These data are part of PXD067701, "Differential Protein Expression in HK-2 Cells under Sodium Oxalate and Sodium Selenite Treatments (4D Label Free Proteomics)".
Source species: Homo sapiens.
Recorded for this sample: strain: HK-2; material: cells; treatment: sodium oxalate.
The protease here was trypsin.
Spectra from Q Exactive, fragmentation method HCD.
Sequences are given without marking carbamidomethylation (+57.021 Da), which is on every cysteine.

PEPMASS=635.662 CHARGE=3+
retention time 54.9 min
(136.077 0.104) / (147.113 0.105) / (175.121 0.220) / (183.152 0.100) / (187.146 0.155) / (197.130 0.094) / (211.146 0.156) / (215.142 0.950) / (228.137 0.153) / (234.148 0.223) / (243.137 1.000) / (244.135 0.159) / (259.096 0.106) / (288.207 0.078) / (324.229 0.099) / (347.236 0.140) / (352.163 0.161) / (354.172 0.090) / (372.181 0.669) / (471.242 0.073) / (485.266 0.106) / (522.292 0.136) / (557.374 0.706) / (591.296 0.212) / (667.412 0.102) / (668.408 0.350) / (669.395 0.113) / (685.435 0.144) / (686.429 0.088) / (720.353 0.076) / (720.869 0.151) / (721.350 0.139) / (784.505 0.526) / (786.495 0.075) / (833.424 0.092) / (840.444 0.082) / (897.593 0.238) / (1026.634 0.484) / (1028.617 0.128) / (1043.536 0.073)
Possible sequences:
#1 DVHLPHNYHIDFEIR	0.60
Neutral mass: 1903.964 Da
Identified fragments:
136.077,imm Y
175.121,y1+
288.207,y2+
352.163,b3+